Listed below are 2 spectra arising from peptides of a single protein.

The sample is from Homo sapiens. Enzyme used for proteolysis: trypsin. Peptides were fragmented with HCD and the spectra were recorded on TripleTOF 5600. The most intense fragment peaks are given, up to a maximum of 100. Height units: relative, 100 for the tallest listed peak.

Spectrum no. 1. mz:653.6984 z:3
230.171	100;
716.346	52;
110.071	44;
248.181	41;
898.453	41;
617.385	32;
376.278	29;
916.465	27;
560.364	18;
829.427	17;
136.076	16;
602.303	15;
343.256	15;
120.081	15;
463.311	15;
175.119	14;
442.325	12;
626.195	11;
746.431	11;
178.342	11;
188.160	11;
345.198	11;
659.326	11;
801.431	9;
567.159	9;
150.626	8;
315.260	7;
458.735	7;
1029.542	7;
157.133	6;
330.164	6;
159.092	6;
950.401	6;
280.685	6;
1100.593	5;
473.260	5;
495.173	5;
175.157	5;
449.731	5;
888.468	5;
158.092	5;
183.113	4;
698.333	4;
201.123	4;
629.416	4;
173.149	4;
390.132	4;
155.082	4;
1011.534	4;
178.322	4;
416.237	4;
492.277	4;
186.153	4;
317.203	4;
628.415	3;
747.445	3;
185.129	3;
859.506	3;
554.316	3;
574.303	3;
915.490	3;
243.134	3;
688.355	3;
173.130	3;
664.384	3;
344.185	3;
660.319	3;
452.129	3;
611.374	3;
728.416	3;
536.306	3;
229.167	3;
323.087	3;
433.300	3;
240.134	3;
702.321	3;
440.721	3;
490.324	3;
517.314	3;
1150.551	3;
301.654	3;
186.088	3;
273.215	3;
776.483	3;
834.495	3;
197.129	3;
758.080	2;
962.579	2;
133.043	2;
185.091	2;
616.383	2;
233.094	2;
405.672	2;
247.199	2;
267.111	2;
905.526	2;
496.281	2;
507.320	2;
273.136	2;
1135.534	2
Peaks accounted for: 230.171 is tag ion | 280.685 is y3 2+ | 317.203 is a1 | 345.198 is b1 | 376.278 is y1 | 416.237 is b2 | 463.311 is y2 | 473.260 is b3 | 496.281 is y13 3+ | 560.364 is y3 | 574.303 is a4 | 602.303 is b4 | 617.385 is y4 | 659.326 is b5 | 688.355 is a6 | 698.333 is b6-H2O | 716.346 is b6 | 728.416 is y5-H2O | 746.431 is y5 | 801.431 is a7 | 829.427 is b7 | 859.506 is y6 | 888.468 is a8 | 898.453 is b8-H2O | 916.465 is b8 | 1011.534 is b9-H2O | 1029.542 is b9 | 1100.593 is b10
Candidate sequences: {"(tmt)-DAGEGGLSLAIEGPSK(tmt)": 0.99}

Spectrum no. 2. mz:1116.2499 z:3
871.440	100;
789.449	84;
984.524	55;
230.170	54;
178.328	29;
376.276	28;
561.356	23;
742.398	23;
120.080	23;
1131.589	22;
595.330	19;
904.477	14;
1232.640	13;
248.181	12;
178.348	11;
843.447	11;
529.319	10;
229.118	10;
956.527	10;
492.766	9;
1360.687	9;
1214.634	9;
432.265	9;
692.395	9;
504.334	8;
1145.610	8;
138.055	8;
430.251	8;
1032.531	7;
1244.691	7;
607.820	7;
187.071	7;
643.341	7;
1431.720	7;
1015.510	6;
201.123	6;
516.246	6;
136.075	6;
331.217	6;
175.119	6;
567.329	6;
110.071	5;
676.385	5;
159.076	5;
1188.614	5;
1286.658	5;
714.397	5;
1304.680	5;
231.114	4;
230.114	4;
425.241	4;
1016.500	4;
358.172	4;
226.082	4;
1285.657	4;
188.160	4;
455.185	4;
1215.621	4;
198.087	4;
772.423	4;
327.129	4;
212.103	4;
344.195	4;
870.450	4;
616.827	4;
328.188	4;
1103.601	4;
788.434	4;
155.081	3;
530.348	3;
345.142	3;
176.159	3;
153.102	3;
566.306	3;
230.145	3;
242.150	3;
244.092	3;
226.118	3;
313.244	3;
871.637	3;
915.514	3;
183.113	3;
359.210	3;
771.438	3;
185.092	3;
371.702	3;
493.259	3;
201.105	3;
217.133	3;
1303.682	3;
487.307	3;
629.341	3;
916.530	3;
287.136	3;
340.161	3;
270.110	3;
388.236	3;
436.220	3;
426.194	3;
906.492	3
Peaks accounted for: 120.080 is imm F | 136.075 is imm Y | 159.076 is internal GT | 187.071 is internal GE | 201.123 is internal EV-CO | 212.103 is internal TAG-H2O | 229.118 is internal EV | 230.114 is internal TAG | 230.170 is tag ion | 242.150 is internal IQ | 244.092 is internal QD | 287.136 is internal GAGT | 328.188 is internal VEV | 331.217 is b1 | 345.142 is internal GTGE | 376.276 is y1 | 432.265 is b2 | 487.307 is y2-NH3 | 504.334 is y2 | 561.356 is y3 | 567.329 is a3 | 595.330 is b3 | 692.395 is y4 | 714.397 is a4 | 742.398 is b4 | 772.423 is y5-NH3 | 789.449 is y5 | 843.447 is a5 | 871.440 is b5 | 904.477 is y6 | 956.527 is a6 | 984.524 is b6 | 1015.510 is y7-NH3 | 1032.531 is y7 | 1103.601 is a7 | 1131.589 is b7 | 1145.610 is y8 | 1214.634 is b8-H2O | 1232.640 is b8 | 1244.691 is y9 | 1285.657 is b9-H2O | 1286.658 is b9-H2O isotope | 1303.682 is b9 | 1304.680 is b9 isotope | 1360.687 is b10
Candidate sequences: {"(tmt)-TTYFEIFTAGAGTGEVEVVIQDPMGQK(tmt)": 0.99}

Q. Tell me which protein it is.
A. Filamin-A (FLNA, P21333).